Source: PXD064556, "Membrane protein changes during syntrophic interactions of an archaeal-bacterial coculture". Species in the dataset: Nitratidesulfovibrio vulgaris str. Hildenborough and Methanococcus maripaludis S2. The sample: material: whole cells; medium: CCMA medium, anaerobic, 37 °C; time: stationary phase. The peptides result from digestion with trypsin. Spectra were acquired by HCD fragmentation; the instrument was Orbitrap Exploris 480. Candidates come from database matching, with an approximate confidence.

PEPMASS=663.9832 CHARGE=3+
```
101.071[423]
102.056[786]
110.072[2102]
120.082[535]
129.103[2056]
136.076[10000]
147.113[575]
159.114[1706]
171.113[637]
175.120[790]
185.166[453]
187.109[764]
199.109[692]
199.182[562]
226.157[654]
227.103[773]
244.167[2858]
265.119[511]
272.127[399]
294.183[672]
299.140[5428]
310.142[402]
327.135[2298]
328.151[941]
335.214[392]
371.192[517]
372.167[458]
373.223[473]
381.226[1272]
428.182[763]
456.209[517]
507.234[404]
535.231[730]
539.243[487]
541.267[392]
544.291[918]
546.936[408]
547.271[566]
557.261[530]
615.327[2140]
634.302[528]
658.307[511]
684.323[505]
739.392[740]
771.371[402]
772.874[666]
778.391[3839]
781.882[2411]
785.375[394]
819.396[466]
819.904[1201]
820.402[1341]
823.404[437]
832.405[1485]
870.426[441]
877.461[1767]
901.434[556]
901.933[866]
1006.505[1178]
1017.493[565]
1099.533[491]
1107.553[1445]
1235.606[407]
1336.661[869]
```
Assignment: YYTPETQTEVYAYHPK
Assignment confidence: firm
Other candidates: none
Molecular formula: C93H128N20O29; Calculated monoisotopic mass: 1988.9156 Da; Matched intensity: 75%; Bonds covered: 13 of 15; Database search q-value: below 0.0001; From protein: O-phosphoserine--tRNA(Cys) ligase (sepS, Q6LZE1); Location: 273-288; Protein's organism: Methanococcus maripaludis; Precursor neutral mass: 1988.928 Da
Explained peaks:
imm. Q 101.071
imm. E 102.056
imm. H 110.072
y1-H2O 129.103
imm. Y 136.076
y1 147.113
int TP-CO 171.113
int TP 199.109
y2-H2O 226.157
int PE 227.103
y2 244.167
int YT 265.119
a2 299.140
int TPE-H2O 310.142
b2 327.135
int TPE 328.151
int AYH 372.167
y3 381.226
b3 428.182
int PETQ 456.209
int YAYH 535.231
y4 544.291
int PETQT 557.261
y5 615.327
precursor-NH3+++ 658.307
y13-H2O++ 772.874
y6 778.391
y13++ 781.882
y14-H2O++ 823.404
y14++ 832.405
y7 877.461
y8 1006.505
y9 1107.553
y10 1235.606
y11 1336.661